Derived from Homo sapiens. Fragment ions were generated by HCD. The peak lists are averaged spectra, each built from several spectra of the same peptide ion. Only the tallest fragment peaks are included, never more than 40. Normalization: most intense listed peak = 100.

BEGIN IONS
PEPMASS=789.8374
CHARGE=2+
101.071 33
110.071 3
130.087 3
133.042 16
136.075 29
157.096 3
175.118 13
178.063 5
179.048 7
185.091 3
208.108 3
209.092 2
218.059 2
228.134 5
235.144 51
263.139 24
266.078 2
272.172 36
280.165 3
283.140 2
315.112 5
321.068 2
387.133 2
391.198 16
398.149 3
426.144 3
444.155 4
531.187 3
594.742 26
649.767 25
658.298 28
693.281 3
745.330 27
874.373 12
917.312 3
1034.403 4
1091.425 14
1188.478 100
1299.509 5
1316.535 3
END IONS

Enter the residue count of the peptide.
Residues: 13.

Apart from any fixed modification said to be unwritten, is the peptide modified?
Yes - carbamidomethylation on C6 and carbamidomethylation on C10.

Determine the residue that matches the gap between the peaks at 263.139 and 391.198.
Gap of 128.059 observed, consistent with residue mass 128.059 for glutamine (Q).

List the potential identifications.
YVQPGC[Carbamidomethyl]ESPC[Carbamidomethyl]EPR (prob. 0.99)

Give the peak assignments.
{"1188.478": "y10", "235.144": "a2", "272.172": "y2", "101.071": "imm. Q", "136.075": "imm. Y", "658.298": "y5", "745.330": "y6", "594.742": "y10²⁺", "649.767": "y11-H2O²⁺", "263.139": "b2", "391.198": "b3", "133.042": "imm. C(cam)", "1091.425": "y9", "175.118": "y1", "874.373": "y7", "1299.509": "y11-NH3", "315.112": "int(PGC[Carbamidomethyl])", "228.134": "int(VQ)", "1034.403": "y8", "444.155": "int(PGC[Carbamidomethyl]E)", "1316.535": "y11", "157.096": "int(SP-CO)", "531.187": "int(PGC[Carbamidomethyl]ES)", "185.091": "int(SP)", "283.140": "int(QPG)", "218.059": "int(GC[Carbamidomethyl])", "387.133": "int(PC[Carbamidomethyl]E)"}

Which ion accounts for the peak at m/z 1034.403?
That's y8 at m/z 1034.403, in other words the last 8 residues (CESPCEPR), charge 1+.